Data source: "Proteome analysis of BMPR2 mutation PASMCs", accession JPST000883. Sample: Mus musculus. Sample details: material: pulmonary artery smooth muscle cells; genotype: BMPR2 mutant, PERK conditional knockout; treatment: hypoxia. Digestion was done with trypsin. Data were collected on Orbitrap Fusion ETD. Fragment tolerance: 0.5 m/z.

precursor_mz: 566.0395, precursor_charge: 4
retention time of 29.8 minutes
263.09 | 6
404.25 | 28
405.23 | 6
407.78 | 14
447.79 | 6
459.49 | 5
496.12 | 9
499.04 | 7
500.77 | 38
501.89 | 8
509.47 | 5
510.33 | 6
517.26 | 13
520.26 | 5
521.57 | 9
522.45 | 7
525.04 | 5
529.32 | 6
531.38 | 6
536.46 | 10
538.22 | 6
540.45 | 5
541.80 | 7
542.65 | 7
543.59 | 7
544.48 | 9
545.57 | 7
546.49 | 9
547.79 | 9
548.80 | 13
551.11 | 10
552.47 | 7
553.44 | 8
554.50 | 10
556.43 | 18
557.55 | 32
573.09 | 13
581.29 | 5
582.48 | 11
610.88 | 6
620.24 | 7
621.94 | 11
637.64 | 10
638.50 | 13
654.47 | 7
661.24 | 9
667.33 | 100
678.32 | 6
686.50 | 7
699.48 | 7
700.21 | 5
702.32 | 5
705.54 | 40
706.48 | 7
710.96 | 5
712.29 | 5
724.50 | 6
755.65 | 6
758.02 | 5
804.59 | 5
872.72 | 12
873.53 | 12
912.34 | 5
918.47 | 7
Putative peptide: FDSGLNKKEVTVEC(cam)HIAGTR (99%)
Mods: carbamidomethylation on C14; Elemental formula: C96H157N29O32S; Share of listed intensity explained: 42%; Bonds covered: 10 of 19; Protein's organism: Mus musculus; Order not shown by the fragments: S3-L5, N6-K7, V10-E13, A17-R20
Ion assignments:
263.09  b2
404.25  y4
405.23  y4+i
407.78  y7^2
500.77  y13^3
517.26  y5
520.26  b5
582.48  b15^3
621.94  y11^2
654.47  y6
667.33  y18^3
686.50  y12^2
705.54  y19^3
724.50  b13^2